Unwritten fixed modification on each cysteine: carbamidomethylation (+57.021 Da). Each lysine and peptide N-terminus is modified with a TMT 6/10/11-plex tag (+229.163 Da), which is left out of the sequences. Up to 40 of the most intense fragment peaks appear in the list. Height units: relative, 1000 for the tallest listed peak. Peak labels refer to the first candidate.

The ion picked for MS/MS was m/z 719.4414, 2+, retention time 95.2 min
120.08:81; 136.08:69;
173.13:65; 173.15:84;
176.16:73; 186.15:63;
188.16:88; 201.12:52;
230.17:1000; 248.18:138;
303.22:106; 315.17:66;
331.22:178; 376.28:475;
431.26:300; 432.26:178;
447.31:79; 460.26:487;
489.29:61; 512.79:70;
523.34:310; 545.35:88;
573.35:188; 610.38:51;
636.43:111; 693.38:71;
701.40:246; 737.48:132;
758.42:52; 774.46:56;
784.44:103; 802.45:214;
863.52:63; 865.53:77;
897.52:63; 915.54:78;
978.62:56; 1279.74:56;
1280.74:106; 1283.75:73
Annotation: 120.08 F immonium, 230.17 cleaved tag, 303.22 a(1), 331.22 b(1), 376.28 y(1), 432.26 a(2), 460.26 b(2), 523.34 y(2), 545.35 a(3), 573.35 b(3), 636.43 y(3), 701.40 b(4), 737.48 y(4), 774.46 a(5), 784.44 b(5)-H2O, 802.45 b(5), 865.53 y(5), 897.52 b(6)-H2O, 915.54 b(6), 978.62 y(6)
Plausible peptides:
- TEIQTIFK (prob. 0.99)
Mods: only the fixed ones | Chemical formula: C61[13C]8H114N12[15N]2O18 | Theoretical neutral mass: 1436.8645 Da | Precursor error: +2.6 ppm | Explained intensity: 72% | Backbone bonds with an ion: 7 of 7 | Protein: ADP-ribosylation factor GTPase-activating protein 2 (Arfgap2, Q99K28)

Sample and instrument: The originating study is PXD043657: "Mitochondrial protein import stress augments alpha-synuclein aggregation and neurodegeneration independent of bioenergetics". The origin of the sample is Mus musculus. Mouse model of Parkinson disease expressing A53T alpha-synuclein was compared with the same model carrying a mild mitochondrial protein import clogger (Ant1 mutant). Detergent-insoluble fractions of spinal cord were analysed by TMT proteomics to find co-aggregating mitochondrial proteins. Sample conditions: material: spinal cord, Triton X-100 insoluble fraction; extract: 0.5% Triton X-100 insoluble fraction. The digestion used trypsin. Run on Orbitrap Fusion Lumos.